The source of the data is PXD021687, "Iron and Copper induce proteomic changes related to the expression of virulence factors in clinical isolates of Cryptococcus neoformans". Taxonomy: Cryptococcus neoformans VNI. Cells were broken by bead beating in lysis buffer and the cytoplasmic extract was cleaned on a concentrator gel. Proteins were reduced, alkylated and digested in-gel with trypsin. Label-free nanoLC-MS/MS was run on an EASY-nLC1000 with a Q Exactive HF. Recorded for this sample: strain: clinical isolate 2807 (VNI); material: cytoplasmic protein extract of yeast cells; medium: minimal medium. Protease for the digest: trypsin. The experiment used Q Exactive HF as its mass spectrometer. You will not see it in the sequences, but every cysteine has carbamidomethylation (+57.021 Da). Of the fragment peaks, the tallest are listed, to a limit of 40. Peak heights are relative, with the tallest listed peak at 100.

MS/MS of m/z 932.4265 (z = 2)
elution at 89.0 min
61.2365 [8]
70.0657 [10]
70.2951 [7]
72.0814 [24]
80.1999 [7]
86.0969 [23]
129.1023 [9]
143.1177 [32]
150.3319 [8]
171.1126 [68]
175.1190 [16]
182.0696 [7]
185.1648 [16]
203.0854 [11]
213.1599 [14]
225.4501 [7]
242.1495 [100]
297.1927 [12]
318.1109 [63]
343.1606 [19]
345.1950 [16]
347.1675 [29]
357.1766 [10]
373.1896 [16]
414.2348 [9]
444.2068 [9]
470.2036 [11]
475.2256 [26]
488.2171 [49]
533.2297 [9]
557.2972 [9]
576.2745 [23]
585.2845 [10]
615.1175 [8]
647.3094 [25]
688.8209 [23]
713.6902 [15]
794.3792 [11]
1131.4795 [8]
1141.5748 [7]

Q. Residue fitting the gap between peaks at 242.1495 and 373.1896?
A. The two peaks differ by 131.0401; this matches methionine (M), residue mass 131.0405.

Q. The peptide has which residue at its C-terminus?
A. It is arginine (R).

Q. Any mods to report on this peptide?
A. Nope.

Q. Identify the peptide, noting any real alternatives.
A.
- AVAMDPGNQWFATGAGDR (prob. 99%)

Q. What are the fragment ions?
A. 70.07 [imm(P)] | 72.08 [imm(V)] | 143.12 [a(2)] | 171.11 [b(2)] | 175.12 [y(1)] | 203.09 [int. AM] | 242.15 [b(3)] | 318.11 [int. AMD] | 345.20 [a(4)] | 347.17 [y(3)] | 373.19 [b(4)] | 470.20 [b(5)-18] | 475.23 [y(5)] | 488.22 [b(5)] | 576.27 [y(6)] | 647.31 [y(7)] | 688.82 [y(13)^2+] | 794.38 [y(8)]

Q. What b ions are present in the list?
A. b2, b3, b4 and b5.

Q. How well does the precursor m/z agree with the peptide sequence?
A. Since the calculated m/z is 932.4258, the error works out to +0.8 ppm.

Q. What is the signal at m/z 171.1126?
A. You are looking at b(2) at m/z 171.1126, which corresponds to the first 2 residues (AV), charge 1+.